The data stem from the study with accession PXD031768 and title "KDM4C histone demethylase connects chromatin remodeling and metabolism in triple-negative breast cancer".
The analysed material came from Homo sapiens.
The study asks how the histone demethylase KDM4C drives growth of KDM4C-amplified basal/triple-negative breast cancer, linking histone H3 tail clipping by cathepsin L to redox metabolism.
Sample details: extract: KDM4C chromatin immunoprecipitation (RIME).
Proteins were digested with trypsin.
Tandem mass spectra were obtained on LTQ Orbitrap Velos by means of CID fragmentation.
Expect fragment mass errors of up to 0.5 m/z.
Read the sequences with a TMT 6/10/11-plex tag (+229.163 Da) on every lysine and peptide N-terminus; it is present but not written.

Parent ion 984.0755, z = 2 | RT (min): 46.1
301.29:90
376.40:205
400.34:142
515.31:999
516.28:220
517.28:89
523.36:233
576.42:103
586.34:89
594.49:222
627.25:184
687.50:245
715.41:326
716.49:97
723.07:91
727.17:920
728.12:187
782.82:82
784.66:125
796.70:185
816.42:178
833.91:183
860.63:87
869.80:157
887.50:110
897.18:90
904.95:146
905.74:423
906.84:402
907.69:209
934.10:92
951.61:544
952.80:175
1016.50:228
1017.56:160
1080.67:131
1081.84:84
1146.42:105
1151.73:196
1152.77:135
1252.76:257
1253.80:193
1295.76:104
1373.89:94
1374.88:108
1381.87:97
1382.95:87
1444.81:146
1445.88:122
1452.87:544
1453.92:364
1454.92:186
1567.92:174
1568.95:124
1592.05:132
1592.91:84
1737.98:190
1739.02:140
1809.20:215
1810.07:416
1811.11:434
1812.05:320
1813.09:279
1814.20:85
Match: AVDAETAEKAFK
Confidence: 99%
Elemental formula: C80[13C]12H150N17[15N]3O26; Precursor mass error: +1.1 ppm; Protein: Immunoglobulin G-binding protein G (spg, P06654); Protein's organism: Streptococcus sp.; Observed mass: 1966.136 Da; Residues the ladder does not order: none
Assignments: 376.40 [y1]; 523.36 [y2]; 594.49 [y3]; 951.61 [y4]; 1080.67 [y5]; 1151.73 [y6]; 1252.76 [y7]; 1381.87 [y8]; 1452.87 [y9]; 727.17 [y9++]; 1567.92 [y10]; 784.66 [y10++]; 833.91 [y11++]; 301.29 [b1]; 400.34 [b2]; 515.31 [b3]; 586.34 [b4]; 715.41 [b5]; 816.42 [b6]; 887.50 [b7]; 1016.50 [b8]; 1373.89 [b9]; 1444.81 [b10]; 723.07 [b10++]; 796.70 [b11++]; 576.42 [y3-H2O or y6++]; 687.50 [b9++ or a5]; 516.28 [b3 13C]; 716.49 [b5 13C]; 952.80 [y4 13C]; 1017.56 [b8 13C]; 1081.84 [y5 13C]; 1152.77 [y6 13C]; 1253.80 [y7 13C]; 1382.95 [y8 13C]; 1445.88 [b10 13C]; 1453.92 [y9 13C]; 1568.95 [y10 13C]